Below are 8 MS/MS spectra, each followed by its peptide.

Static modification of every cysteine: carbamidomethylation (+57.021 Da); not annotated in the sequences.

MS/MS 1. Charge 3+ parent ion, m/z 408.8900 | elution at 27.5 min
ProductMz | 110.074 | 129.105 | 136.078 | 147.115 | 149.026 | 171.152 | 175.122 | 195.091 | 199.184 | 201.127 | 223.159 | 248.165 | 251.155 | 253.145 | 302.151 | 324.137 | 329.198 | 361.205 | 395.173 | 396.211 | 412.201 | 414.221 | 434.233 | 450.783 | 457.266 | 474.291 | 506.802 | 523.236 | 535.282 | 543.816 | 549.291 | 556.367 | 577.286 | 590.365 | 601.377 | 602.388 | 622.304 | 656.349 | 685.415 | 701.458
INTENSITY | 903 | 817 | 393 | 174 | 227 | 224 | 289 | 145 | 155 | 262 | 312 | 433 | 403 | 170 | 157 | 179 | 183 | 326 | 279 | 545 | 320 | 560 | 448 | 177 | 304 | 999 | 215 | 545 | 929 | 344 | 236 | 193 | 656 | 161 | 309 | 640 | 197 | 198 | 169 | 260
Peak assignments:
110.074,Imm-H
175.122,y1
195.091,b2
324.137,b3
361.205,y2
395.173,b4
450.783,y7(2+)
457.266,y3-NH3
474.291,y3
523.236,b5
543.816,y9(2+)
602.388,y4
622.304,b6
701.458,y5
Sequence: HGEAQVKIWR picked at isotope +1
ID confidence: highly likely, 90%
PTMs: none | Elemental formula: C55H86N18O14

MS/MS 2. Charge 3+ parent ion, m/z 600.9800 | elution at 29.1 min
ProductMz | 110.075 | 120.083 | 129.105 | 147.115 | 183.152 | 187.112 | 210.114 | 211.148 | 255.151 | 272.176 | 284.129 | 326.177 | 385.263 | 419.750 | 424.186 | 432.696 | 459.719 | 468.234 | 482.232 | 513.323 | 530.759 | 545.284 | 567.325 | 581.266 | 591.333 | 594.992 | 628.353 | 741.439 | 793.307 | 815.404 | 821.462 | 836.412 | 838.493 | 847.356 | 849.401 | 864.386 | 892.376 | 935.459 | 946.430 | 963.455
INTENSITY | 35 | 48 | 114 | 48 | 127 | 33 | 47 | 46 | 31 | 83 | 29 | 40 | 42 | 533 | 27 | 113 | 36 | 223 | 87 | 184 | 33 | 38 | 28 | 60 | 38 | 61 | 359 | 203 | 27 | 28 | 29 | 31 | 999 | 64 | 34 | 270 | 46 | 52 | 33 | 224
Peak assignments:
183.152,internal PL-CO
211.148,internal PL
255.151,y2-NH3
272.176,y2
326.177,internal PLD
385.263,y3
419.750,y7(2+)
513.323,y4
567.325,internal PLDQL
594.992,precursor-H2O(3+)
628.353,y5
741.439,y6
821.462,y7-NH3
838.493,y7
Sequence: (+42.01)-RYKVCDVPLDQLPR
ID confidence: highly likely, 90%
PTMs: acetylation on the N-terminus | Elemental formula: C79H129N23O23S | Taxon: Homo sapiens

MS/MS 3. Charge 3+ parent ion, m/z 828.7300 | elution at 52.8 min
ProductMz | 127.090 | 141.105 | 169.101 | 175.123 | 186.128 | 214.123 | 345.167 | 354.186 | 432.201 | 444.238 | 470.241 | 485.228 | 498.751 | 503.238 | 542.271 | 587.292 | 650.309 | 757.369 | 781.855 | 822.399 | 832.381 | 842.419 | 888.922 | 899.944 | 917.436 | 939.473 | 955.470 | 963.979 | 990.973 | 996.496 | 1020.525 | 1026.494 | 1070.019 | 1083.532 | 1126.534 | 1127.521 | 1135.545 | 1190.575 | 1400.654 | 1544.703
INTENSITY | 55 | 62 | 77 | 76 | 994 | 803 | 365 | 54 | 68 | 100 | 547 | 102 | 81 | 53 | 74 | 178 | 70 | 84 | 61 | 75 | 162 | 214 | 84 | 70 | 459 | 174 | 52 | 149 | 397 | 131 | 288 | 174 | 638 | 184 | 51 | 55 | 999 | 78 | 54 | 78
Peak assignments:
186.128,a2
214.123,b2
345.167,b3
444.238,b4
822.399,precursor-H2O(3+)
842.419,y14(2+)
899.944,y15(2+)
955.470,b16(2+)
963.979,y16(2+)
1020.525,y17(2+)
1070.019,y18(2+)
1126.534,y19-H2O(2+)
1135.545,y19(2+)
1190.575,b10
Sequence: NVMVLQDENFVSKEEFQAVEK picked at isotope +1
ID confidence: highly likely, 85%
Lower-ranked matches: none of these (less likely, 15%)
PTMs: none | Elemental formula: C109H171N27O37S | Taxon: Homo sapiens

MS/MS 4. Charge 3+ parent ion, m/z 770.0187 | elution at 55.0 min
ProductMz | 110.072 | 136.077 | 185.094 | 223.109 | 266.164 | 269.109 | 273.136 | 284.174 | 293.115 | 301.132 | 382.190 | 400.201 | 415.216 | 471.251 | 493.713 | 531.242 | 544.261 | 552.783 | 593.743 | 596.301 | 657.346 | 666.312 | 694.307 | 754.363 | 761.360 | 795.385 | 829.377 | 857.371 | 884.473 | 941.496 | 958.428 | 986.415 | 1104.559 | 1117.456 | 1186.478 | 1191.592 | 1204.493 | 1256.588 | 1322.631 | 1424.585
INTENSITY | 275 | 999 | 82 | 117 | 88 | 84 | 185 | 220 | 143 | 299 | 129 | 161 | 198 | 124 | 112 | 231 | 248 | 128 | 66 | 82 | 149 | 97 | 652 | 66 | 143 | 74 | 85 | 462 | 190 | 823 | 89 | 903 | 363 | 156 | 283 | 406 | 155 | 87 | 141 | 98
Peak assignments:
110.072,Imm-H
136.077,Imm-Y
266.164,y2-H2O
269.109,internal MH
273.136,a2
284.174,y2
293.115,internal YE
301.132,b2
382.190,b3-H2O
400.201,b3
415.216,y3
471.251,y8(2+)
493.713,b7(2+)
531.242,b4
544.261,y4
552.783,y9(2+)
593.743,b9-H2O(2+)
596.301,y10(2+)
657.346,y5
666.312,a5
694.307,b5
754.363,y6-NH3
829.377,a6
857.371,b6
884.473,y7
941.496,y8
986.415,b7
1104.559,y9
1117.456,b8
1186.478,b9-H2O
1191.592,y10
1204.493,b9
1322.631,y11
1424.585,b11
Sequence: HYVMYYEMSYGLNIEMHK
ID confidence: almost certain, 99%
PTMs: none | Elemental formula: C105H150N24O29S3

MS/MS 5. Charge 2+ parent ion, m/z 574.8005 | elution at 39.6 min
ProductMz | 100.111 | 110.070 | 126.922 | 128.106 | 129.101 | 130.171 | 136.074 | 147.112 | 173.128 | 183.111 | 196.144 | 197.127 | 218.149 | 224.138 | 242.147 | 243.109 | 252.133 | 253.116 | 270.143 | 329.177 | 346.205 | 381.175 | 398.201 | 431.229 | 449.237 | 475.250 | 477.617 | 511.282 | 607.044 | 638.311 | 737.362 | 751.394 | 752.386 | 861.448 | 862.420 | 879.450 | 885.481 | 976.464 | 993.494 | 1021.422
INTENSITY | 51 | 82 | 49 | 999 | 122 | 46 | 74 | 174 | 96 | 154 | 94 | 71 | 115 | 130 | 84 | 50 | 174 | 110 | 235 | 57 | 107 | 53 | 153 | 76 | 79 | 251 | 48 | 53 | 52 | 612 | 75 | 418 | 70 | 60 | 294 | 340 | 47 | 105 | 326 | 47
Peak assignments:
128.106,a1
129.101,y1-H2O
136.074,Imm-Y
147.112,y1
218.149,y2
242.147,a2
243.109,internal NQ
252.133,b2-H2O
253.116,b2-NH3
270.143,b2
329.177,y3-NH3
346.205,y3
381.175,b3-NH3
398.201,b3
475.250,y4
511.282,b4
638.311,y5
751.394,y6
861.448,y7-H2O
862.420,y7-NH3
879.450,y7
976.464,y8-NH3
993.494,y8
Sequence: (+42.01)-INQLYEQAK
ID confidence: almost certain, 99%
PTMs: acetylation on the N-terminus | Elemental formula: C51H81N13O17 | Taxon: Homo sapiens

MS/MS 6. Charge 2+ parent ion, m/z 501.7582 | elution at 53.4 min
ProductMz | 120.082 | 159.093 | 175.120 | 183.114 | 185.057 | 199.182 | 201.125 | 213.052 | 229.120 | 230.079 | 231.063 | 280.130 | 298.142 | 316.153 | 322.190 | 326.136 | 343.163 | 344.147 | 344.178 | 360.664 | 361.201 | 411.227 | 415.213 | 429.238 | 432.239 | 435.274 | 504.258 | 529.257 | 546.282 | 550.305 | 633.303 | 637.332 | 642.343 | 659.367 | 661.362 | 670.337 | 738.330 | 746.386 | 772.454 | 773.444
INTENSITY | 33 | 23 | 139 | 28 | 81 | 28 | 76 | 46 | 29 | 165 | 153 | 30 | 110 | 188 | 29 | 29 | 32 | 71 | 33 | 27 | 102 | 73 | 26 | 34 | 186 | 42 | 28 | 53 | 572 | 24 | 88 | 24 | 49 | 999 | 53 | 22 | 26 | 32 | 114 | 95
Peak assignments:
159.093,Imm-W
175.120,y1
201.125,internal N(+0.98)L-CO
213.052,b2-H2O
229.120,internal N(+0.98)L
231.063,b2
316.153,a3
326.136,b3-H2O
344.147,b3
344.178,y2-NH3
361.201,y2
415.213,y3-NH3
432.239,y3
529.257,y4-NH3
546.282,y4
642.343,y5-NH3
659.367,y5
772.454,y6
Sequence: DN(+0.98)LLNAWR
ID confidence: almost certain, 99%
PTMs: deamidation on N2 | Elemental formula: C44H67N13O14

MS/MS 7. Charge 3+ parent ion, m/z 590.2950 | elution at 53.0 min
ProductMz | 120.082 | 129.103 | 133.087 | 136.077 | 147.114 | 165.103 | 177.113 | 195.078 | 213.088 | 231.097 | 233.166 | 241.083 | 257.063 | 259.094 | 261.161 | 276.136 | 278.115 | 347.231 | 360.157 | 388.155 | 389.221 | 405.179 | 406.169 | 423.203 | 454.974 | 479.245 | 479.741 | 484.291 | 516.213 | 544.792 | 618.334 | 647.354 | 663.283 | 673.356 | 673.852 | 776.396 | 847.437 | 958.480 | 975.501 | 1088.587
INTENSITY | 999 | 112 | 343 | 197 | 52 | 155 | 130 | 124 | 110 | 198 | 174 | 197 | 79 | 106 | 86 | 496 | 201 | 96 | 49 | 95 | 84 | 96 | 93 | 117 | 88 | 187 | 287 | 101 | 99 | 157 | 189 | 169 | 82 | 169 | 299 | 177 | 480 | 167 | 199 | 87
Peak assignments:
120.082,Imm-F
129.103,y1-H2O
136.077,Imm-Y
147.114,y1
231.097,a2
233.166,internal FL-CO
241.083,b2-H2O
259.094,b2
261.161,internal FL
276.136,internal FQ
347.231,y3
388.155,b3-H2O
389.221,internal QFL
405.179,internal EFQ
406.169,b3
423.203,internal FQF
479.245,y8-H2O(2+)
479.741,y8-NH3(2+)
484.291,y4
516.213,b4-H2O
544.792,y9(2+)
618.334,y10(2+)
647.354,y5
663.283,b5-H2O
673.356,y11-H2O(2+)
673.852,y11-NH3(2+)
776.396,y6
847.437,y7
958.480,y8-NH3
975.501,y8
1088.587,y9
Sequence: EEFQFLQAQ(+0.98)YHSLK
ID confidence: almost certain, 99%
PTMs: deamidation on Q9 | Elemental formula: C82H117N19O25

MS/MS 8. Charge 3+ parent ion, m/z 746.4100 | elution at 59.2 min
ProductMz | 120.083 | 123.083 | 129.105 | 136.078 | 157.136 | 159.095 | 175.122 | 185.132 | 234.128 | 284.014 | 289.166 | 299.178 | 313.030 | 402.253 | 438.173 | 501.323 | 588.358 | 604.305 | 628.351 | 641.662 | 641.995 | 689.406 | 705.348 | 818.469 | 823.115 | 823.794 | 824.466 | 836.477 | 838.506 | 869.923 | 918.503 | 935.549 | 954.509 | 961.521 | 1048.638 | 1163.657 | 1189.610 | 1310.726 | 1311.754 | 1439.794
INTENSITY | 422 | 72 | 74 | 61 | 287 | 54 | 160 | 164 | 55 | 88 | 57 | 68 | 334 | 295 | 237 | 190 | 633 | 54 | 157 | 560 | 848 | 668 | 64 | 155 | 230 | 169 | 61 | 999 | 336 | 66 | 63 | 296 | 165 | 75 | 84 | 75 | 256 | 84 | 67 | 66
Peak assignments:
120.083,Imm-F
157.136,internal AL-CO
175.122,y1
185.132,internal AL
289.166,y2
299.178,internal ALN
402.253,y3
501.323,y4
588.358,y5
689.406,y6
818.469,y7-H2O
836.477,y7
918.503,b16(2+)
935.549,y8
1048.638,y9
1163.657,y10
1189.610,b10
1310.726,y11
Sequence: (-17.03)-QLKALNFEFDLVFTSVLNR
ID confidence: almost certain, 99%
PTMs: cyclisation to pyroglutamate on the N-terminus | Elemental formula: C105H161N25O29 | Taxon: Homo sapiens

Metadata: The sample derives from Homo sapiens. Digested with trypsin. Fragmentation = HCD.